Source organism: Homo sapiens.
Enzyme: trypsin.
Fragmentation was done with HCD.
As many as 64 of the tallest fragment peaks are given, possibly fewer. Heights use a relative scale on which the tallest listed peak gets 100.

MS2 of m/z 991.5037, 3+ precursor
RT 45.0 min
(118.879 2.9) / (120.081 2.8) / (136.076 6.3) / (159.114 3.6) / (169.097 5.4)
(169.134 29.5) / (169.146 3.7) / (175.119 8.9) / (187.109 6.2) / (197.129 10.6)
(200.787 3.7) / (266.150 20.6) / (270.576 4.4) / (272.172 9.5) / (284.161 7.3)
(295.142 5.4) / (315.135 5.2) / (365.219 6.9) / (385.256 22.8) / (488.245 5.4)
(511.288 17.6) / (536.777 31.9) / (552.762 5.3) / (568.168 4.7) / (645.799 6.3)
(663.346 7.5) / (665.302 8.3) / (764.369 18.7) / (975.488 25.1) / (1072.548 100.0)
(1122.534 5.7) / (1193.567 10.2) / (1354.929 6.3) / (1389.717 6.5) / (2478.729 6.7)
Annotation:
- imm Y, 136.076
- int VS-CO, 159.114
- int AP, 169.097
- int PV-CO, 169.134
- y1, 175.119
- int VS, 187.109
- int PV, 197.129
- int PVS-H2O, 266.150
- y2, 272.172
- int PVS, 284.161
- int APVP, 365.219
- y3, 385.256
- y8²⁺, 488.245
- int PVSVQ, 511.288
- y9²⁺, 536.777
- b10-H2O²⁺, 552.762
- b12²⁺, 645.799
- y5, 663.346
- b6, 665.302
- b7, 764.369
- y8, 975.488
- y9, 1072.548
- b10, 1122.534
- b11, 1193.567
Candidates, best first:
  NHVDAQVQTEAPVPVSVQPPSQYDIPR as its M+1 isotope: strong, 85%
PTMs: none
Chemical formula: C130H203N37O43
Matched intensity: 88%